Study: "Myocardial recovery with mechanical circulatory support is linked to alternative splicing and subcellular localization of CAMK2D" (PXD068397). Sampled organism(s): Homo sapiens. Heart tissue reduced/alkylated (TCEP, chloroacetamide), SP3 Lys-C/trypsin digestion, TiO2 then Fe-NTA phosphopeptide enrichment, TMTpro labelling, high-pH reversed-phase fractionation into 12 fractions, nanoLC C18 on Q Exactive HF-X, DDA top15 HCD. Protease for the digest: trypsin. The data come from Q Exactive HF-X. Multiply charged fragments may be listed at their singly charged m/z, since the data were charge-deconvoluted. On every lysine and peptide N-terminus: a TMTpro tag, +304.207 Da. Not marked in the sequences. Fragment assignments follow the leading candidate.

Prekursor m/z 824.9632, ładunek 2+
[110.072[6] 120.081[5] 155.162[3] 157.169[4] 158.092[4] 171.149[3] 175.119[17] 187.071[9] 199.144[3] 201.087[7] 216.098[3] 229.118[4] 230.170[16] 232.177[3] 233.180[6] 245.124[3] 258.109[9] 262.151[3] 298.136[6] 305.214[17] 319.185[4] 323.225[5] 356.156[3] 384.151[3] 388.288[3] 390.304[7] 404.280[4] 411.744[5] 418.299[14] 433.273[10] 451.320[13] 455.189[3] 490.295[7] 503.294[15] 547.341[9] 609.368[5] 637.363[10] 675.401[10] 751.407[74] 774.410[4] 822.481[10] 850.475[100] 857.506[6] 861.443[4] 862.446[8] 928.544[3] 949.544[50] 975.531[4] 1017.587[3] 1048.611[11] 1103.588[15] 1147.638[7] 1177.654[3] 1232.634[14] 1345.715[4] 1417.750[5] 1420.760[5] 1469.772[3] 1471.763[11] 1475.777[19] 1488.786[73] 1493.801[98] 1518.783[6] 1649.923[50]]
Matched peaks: cleaved tag = 305.214 | y1 = 175.119 | y4 = 503.294 | b1 = 418.299 | b3 = 675.401 | b2 = 547.341 | a1 = 390.304 | b5-H2O = 857.506 | y8 = 861.443 | y1-NH3 = 158.092 | y7 = 774.410 | b7 = 1017.587 | b6-H2O = 928.544 | y2-NH3 = 245.124 | y2 = 262.151
Shortlist:
- LEQLSAAELQSR 90%
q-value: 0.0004 | Protein match: Protein adenylyltransferase SelO, mitochondrial (SELENOO, Q9BVL4) | Residues: 539-550 | Species: Homo sapiens | Precursor neutral mass: 1647.912 Da | Residues the ladder does not order: L9-Q10